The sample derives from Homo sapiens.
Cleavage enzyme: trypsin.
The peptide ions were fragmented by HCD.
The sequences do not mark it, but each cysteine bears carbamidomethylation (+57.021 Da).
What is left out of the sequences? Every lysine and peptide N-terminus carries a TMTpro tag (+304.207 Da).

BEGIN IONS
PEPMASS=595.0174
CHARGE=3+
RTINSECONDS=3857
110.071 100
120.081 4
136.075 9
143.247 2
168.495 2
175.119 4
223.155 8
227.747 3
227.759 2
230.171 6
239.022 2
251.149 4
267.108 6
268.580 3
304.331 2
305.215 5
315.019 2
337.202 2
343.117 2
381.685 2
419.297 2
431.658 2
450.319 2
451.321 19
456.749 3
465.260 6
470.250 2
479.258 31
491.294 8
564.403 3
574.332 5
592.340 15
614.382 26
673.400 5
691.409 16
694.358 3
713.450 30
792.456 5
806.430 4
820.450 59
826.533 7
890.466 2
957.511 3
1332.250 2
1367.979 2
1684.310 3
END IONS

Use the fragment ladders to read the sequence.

The neutral mass is 1782.030 Da for the 3+ precursor at m/z 595.0174.

From a start of water plus a proton (19.018), the y ions read from the C-terminal end:
y1 451.321: +432.303 = K(+304.21)
y2 614.382: +163.061 = Y
y3 713.450: +99.068 = V
y4 826.533: +113.083 = L/I
Gap between the last y ion and the whole peptide (MH+): 956.50 = an open gap

b series | from N-terminus | start H+ (1.007):
b1 491.294: +490.287 = W with the terminal +304.21
b2 592.340: +101.046 = T
b3 691.409: +99.069 = V
b4 820.450: +129.041 = E
b5 957.511: +137.061 = H

So the match is WTVEHIVYK, and its mass works out to 1782.033 Da. Telling L from I takes more than these masses.

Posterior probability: 0.99
Fragment ions:
110.071 → H immonium
136.075 → Y immonium
223.155 → internal-HI-CO
251.149 → internal-HI
267.108 → internal-EH
305.215 → intact tag
451.321 → y1
470.250 → b5-H2O 2+
479.258 → b5 2+
491.294 → b1
574.332 → b2-H2O
592.340 → b2
614.382 → y2
673.400 → b3-H2O
691.409 → b3
713.450 → y3
792.456 → a4
820.450 → b4
826.533 → y4
957.511 → b5